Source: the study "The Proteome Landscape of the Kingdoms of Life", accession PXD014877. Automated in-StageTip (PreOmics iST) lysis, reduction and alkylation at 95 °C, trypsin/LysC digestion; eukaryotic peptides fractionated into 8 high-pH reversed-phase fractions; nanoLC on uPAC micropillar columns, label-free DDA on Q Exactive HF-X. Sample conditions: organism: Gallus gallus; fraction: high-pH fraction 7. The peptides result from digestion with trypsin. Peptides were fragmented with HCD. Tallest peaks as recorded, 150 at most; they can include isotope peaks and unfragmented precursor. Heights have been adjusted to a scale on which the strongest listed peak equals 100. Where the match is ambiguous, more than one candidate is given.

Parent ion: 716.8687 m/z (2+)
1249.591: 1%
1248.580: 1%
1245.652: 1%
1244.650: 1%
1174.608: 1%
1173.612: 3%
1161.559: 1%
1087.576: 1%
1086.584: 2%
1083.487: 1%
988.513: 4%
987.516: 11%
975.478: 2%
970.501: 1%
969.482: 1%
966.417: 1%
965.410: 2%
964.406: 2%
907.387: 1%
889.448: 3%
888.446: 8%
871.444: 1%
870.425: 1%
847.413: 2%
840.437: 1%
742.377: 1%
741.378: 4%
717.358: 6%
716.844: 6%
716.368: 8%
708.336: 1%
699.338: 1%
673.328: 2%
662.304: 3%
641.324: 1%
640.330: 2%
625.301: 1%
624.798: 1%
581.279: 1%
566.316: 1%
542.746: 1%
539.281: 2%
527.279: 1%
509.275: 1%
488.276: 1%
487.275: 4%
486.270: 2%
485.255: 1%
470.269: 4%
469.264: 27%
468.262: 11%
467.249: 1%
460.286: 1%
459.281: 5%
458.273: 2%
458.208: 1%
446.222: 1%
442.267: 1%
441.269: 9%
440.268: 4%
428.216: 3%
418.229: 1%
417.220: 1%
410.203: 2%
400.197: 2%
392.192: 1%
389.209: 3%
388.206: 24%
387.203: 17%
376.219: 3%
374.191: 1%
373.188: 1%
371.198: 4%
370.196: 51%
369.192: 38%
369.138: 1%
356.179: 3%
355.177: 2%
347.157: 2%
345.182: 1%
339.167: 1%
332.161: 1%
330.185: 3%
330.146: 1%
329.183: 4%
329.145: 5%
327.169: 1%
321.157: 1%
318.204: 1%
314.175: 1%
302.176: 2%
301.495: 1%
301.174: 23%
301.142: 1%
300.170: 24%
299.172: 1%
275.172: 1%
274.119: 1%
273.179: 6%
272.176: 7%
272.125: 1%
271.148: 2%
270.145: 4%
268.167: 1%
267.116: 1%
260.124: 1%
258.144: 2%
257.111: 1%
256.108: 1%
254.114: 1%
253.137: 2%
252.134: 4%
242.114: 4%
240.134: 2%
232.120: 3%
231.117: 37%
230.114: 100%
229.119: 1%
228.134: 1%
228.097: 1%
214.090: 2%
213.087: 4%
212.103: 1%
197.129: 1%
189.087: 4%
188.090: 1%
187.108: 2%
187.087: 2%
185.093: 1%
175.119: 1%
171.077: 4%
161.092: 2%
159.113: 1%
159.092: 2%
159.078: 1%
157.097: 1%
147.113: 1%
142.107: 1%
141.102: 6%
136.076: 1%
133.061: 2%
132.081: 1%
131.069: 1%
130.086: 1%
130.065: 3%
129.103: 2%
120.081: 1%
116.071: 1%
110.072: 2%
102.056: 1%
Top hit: TSASVVFTTYTQK
Estimated confidence: 0.90
Other candidates: none
Chemical formula: C64H101N15O22; Error: -1.2 ppm; Backbone bonds with an ion: 11 of 12; From protein: Golgi to ER traffic protein 4 homolog (GET4, Q5ZKG8); Position in protein: 195-207; Taxon: Gallus gallus; Order not fixed by the main ion series: T1-S2
Assignments: y1 = 147.11; y2 = 275.17; y3 = 376.22; y4 = 539.28; y5 = 640.33; y6 = 741.38; y7 = 888.45; y8 = 987.52; y9 = 1086.58; y10 = 1173.61; y11 = 1244.65; b2 = 189.09; b3 = 260.12; b4 = 347.16; b5 = 446.22; y1-H2O = 129.10; y1-NH3 = 130.09; y2-NH3 = 258.14; y8-H2O++ = 485.26; b2-H2O = 171.08; b3-H2O = 242.11; b4-H2O = 329.15; b5-H2O = 428.22; b6-H2O = 527.28; a2 = 161.09; a5 = 418.23; immonium F = 120.08; immonium Y = 136.08; b4-H2O 13C = 330.15; y6 13C = 742.38; y7 13C = 889.45; y8 13C = 988.51; y10 13C = 1174.61; y11 13C = 1245.65